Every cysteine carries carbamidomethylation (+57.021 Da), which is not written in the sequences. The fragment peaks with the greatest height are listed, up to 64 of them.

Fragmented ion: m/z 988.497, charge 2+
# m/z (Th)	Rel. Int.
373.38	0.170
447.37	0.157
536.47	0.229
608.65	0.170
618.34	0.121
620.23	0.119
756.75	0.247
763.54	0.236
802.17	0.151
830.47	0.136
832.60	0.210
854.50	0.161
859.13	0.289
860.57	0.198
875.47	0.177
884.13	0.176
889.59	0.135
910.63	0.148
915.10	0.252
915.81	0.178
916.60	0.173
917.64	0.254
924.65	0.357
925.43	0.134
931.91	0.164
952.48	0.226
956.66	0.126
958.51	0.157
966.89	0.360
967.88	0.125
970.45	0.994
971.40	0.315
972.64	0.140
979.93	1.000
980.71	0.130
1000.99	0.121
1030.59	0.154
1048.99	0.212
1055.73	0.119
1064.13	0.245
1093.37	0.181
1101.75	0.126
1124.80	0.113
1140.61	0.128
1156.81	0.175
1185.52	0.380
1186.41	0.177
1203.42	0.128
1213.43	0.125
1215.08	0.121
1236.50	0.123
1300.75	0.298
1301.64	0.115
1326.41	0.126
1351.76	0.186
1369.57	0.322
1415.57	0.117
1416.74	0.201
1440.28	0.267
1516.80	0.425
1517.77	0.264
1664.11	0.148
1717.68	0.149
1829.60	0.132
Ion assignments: y3 = 373.38; y4 = 536.47; y7 = 763.54; b9-H2O = 830.47; y15++ = 832.60; y8 = 910.63; y18++ = 931.91; precursor-H2O++ = 979.93; y11 = 1185.52; y11 iso1 = 1186.41; b12 = 1213.43; y12 = 1300.75; y12 iso1 = 1301.64; b14-H2O = 1351.76; b14 = 1369.57; y13 = 1415.57; y14 = 1516.80; y14 iso1 = 1517.77
Likeliest peptide: IGAAFTDDGFAM[+15.9949]GVAYILK
Estimated probability: 99%
Modifications: oxidation on M12 | Molecular formula: C91H138N20O27S | Intensity explained: 34% | Protein match: WASH complex subunit 4 (WASHC4, Q2M389) | Measured neutral mass: 1974.979 Da | Stretches of unproven order: G2-A4, G9-A11, G13-V14, I17-K19

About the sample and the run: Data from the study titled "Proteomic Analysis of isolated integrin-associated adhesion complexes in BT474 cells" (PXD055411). Sample organism: Homo sapiens. Conditions of this sample: strain: BT474; material: isolated integrin-associated adhesion complexes. The instrument used was LTQ FT. MS2 resolution: low (0.5 m/z tolerance).